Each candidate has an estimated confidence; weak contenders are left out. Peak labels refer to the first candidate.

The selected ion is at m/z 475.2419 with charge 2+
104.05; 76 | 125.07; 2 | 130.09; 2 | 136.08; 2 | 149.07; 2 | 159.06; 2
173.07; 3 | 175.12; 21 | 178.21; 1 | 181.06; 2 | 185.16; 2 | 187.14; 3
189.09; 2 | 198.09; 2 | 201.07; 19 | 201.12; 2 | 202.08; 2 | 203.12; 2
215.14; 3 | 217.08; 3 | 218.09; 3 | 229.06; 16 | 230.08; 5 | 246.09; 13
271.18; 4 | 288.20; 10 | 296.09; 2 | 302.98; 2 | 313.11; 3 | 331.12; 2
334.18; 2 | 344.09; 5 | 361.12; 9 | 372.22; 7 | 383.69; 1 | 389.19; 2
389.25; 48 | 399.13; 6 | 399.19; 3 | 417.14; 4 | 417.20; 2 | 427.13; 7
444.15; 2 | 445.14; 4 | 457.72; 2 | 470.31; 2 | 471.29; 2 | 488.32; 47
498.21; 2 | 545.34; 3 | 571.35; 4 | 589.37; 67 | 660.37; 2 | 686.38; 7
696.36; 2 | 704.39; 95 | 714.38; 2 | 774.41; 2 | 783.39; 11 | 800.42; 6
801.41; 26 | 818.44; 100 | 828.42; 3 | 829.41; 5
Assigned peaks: 175.12 y1+ +R, 288.20 y2+ +I, 389.25 y3+ +T, 488.32 y4+ +V, 589.37 y5+ +T, 704.39 y6+ +D, 818.44 y7+ +N, 246.09 b2+ +MN, 361.12 b3+ +D, 271.18 y2-NH3+, 372.22 y3-NH3+, 470.31 y4-H2O+, 471.29 y4-NH3+, 571.35 y5-H2O+, 686.38 y6-H2O+, 800.42 y7-H2O+, 801.41 y7-NH3+, 229.06 b2-NH3+, 344.09 b3-NH3+, 444.15 b4-H2O+, 445.14 b4-NH3+, 218.09 a2+, 187.14 internal-TI-CO, 189.09 internal-DT-CO, 201.12 internal-TV, 202.08 internal-ND-CO, 215.14 internal-TI, 217.08 internal-DT, 230.08 internal-ND, 313.11 internal-NDT-H2O, 331.12 internal-NDT, 417.20 internal-DTVT, 104.05 immonium M
Match: MNDTVTIR [leaning] / MNDTVTLR [doubtful]
Leucine and isoleucine cannot be told apart here.
Neutral mass: 948.469 Da

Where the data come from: Peptides were produced with trypsin as the protease. These spectra were measured on Orbitrap Fusion Lumos.